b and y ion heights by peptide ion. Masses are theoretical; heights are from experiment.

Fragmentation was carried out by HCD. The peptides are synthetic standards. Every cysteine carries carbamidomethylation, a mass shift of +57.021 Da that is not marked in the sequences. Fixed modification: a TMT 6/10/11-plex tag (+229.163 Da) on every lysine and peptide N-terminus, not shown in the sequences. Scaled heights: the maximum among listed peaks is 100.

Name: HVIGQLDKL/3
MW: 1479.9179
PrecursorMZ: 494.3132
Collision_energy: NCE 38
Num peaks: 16
132.102 12 y1
184.118 4 b1(2+)
233.652 5 b2(2+)
290.194 9 b3(2+)
318.705 7 b4(2+)
367.229 90 b1
382.734 7 b5(2+)
466.298 100 b2
489.360 55 y2
579.382 24 b3
604.387 50 y3
636.403 28 b4
717.471 28 y4
764.462 18 b5
845.529 4 y5
902.551 8 y6

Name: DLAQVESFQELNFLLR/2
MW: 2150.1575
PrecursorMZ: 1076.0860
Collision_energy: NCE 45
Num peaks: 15
175.119 28 y1
288.203 4 y2
345.197 100 b1
401.287 3 y3
458.281 36 b2
529.318 33 b3
548.355 4 y4
657.377 36 b4
662.398 3 y5
756.445 9 b5
775.482 6 y6
885.488 8 b6
904.525 1 y7
972.520 5 b7
1266.684 1 y10

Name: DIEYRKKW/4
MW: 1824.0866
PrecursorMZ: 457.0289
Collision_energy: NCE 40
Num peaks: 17
205.097 4 y1
345.197 100 b1
359.243 2 y4(3+)
413.597 91 y5(3+)
421.920 1 b6(3+)
453.748 3 b5(2+)
456.612 4 y6(3+)
458.281 34 b2
460.310 20 y3(2+)
494.306 43 y7(3+)
562.355 12 y2
587.324 38 b3
619.892 1 y5(2+)
632.377 2 b6(2+)
684.414 2 y6(2+)
740.956 2 y7(2+)
750.387 2 b4

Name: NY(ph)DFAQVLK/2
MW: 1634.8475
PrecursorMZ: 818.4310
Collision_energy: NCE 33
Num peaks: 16
344.213 22 b1
376.276 100 y1
489.360 63 y2
587.243 9 b2
588.428 24 y3
702.270 73 b3
716.487 22 y4
787.524 13 y5
849.338 24 b4
920.375 25 b5
934.592 46 y6
1048.434 31 b6
1049.619 7 y7
1147.502 36 b7
1260.586 17 b8
1292.649 5 y8

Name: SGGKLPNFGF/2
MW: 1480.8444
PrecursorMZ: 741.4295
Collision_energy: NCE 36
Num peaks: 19
166.086 3 y1
223.108 4 y2
317.202 20 b1
370.176 4 y3
374.224 5 b2
431.245 4 b3
451.297 79 b5(2+)
484.219 1 y4
499.824 6 b6(2+)
556.845 100 b7(2+)
581.272 17 y5
630.379 47 b8(2+)
658.890 36 b9(2+)
694.356 4 y6
788.503 15 b4
901.587 12 b5
1108.635 2 y8
1112.683 2 b7
1165.657 5 y9

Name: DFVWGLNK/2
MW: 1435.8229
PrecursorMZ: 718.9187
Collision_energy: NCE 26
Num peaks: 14
345.197 46 b1
376.276 20 y1
490.319 23 y2
492.266 42 b2
591.334 92 b3
603.403 10 y3
660.424 71 y4
777.413 57 b4
834.435 10 b5
846.503 100 y5
945.572 31 y6
947.519 36 b6
1061.562 21 b7
1092.640 35 y7

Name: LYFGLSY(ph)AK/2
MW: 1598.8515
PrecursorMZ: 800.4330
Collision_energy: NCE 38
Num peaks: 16
343.254 100 b1
376.276 55 y1
447.313 25 y2
506.318 70 b2
653.386 33 b3
690.343 14 y3
710.407 32 b4
777.375 32 y4
823.492 25 b5
890.459 11 y5
910.524 14 b6
947.480 32 y6
1094.548 25 y7
1153.553 5 b7
1224.590 4 b8
1257.612 21 y8

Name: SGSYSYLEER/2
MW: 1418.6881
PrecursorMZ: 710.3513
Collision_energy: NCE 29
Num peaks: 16
175.119 66 y1
304.162 100 y2
317.202 16 b1
374.224 6 b2
433.204 3 y3
461.256 8 b3
546.288 2 y4
624.319 10 b4
711.351 45 b5
796.384 6 y6
874.414 32 b6
987.498 21 b7
1046.479 3 y8
1103.500 10 y9
1116.541 44 b8
1245.584 19 b9

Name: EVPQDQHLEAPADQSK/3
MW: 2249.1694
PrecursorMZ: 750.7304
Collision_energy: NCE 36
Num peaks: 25
359.213 14 b1
376.276 16 y1
437.745 12 y6(2+)
458.281 40 b2
463.308 19 y2
473.264 3 y7(2+)
532.272 99 b7(2+)
588.814 34 b8(2+)
591.366 31 y3
653.335 69 b9(2+)
662.857 7 y10(2+)
683.393 12 b4
688.854 34 b10(2+)
706.393 18 y4
777.430 10 y5
798.419 50 b5
830.412 2 b13(2+)
874.483 100 y6
926.478 77 b6
945.520 37 y7
1063.537 7 b7
1074.563 34 y8
1187.647 16 y9
1324.706 2 y10
1376.701 3 b10

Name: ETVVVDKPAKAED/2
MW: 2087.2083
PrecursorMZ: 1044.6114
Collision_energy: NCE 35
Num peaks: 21
359.213 48 b1
460.260 55 b2
559.329 67 b3
608.869 100 y7(2+)
658.397 72 b4
666.382 10 y8(2+)
691.382 20 y4
715.916 13 y9(2+)
757.466 28 b5
762.419 10 y5
859.472 82 y6
865.509 19 y12(2+)
872.493 97 b6
878.053 46 b10(2+)
913.571 25 b11(2+)
978.093 52 b12(2+)
1216.730 72 y7
1229.751 24 b7
1331.757 23 y8
1430.826 26 y9
1529.894 11 y10

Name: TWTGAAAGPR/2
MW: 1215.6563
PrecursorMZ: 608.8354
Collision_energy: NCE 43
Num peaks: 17
175.119 43 y1
272.172 24 y2
329.193 33 y3
331.218 89 b1
400.230 19 y4
471.267 20 y5
517.297 28 b2
542.305 8 y6
599.326 42 y7
618.345 24 b3
675.366 63 b4
700.374 47 y8
746.403 100 b5
817.441 70 b6
886.453 52 y9
888.478 25 b7
945.499 19 b8

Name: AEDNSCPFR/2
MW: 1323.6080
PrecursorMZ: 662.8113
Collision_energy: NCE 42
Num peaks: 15
175.119 100 y1
301.207 41 b1
322.187 4 y2
390.677 8 y6(2+)
419.240 39 y3
430.250 30 b2
545.277 83 b3
579.271 11 y4
659.320 42 b4
666.303 13 y5
746.352 34 b5
780.346 73 y6
895.373 14 y7
906.382 25 b6
1024.415 8 y8

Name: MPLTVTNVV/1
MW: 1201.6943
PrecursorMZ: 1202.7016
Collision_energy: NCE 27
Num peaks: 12
361.211 57 b1
432.245 1 y4
458.263 6 b2
531.314 1 y5
571.348 34 b3
632.361 1 y6
672.395 51 b4
771.464 86 b5
842.498 55 y8
872.511 46 b6
986.554 60 b7
1085.623 100 b8